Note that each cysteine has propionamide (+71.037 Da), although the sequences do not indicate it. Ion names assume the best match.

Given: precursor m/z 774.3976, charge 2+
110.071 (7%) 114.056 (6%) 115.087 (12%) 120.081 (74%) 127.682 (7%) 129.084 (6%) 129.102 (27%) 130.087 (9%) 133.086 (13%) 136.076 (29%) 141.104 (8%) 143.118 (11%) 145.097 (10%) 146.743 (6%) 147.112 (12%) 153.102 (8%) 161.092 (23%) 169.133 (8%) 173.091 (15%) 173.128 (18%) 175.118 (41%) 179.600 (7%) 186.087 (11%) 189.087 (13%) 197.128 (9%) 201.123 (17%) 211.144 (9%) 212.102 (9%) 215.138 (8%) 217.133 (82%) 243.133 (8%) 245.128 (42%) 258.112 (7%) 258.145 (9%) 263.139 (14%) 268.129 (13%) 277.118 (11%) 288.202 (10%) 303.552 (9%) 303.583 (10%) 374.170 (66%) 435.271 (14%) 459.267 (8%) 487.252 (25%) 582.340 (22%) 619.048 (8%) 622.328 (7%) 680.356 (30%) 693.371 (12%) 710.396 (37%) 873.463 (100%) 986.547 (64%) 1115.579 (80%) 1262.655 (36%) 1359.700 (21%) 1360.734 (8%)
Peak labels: 175.118 = y1 | 288.202 = y2 | 435.271 = y3 | 582.340 = y4 | 710.396 = y5 | 873.463 = y6 | 986.547 = y7 | 1115.579 = y8 | 1262.655 = y9 | 1359.700 = y10 | 680.356 = y10++ | 189.087 = b2 | 693.371 = y5-NH3 | 268.129 = b3-H2O | 161.092 = a2 | 258.145 = a3 | 215.138 = int EL-CO | 217.133 = int PF-CO | 243.133 = int EL | 245.128 = int PF | 277.118 = int FE | 374.170 = int PFE | 487.252 = int PFEL | 120.081 = immonium F | 136.076 = immonium Y
Suggested sequence: TSPFELYQFFLR
Estimated confidence: confident, 99%
Lower-ranked matches: none
Elemental formula: C76H106N16O19 | Monoisotopic mass: 1546.7820 Da | Precursor error: -0.9 ppm | Intensity explained: 73% | Bonds covered: 10 of 11 | Neutral mass: 1546.781 Da | Residues the ladder does not order: T1-S2

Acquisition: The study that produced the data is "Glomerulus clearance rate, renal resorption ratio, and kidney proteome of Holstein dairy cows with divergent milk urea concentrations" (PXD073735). organism=Bos taurus. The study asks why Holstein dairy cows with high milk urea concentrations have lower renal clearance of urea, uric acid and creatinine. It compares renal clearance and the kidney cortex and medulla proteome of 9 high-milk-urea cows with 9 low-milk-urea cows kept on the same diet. Sample conditions: strain: German Holstein; material: kidney cortex and medulla; medium: total mixed ration, 15% crude protein. The proteins underwent trypsin digestion. Note that the instrument was Q Exactive HF.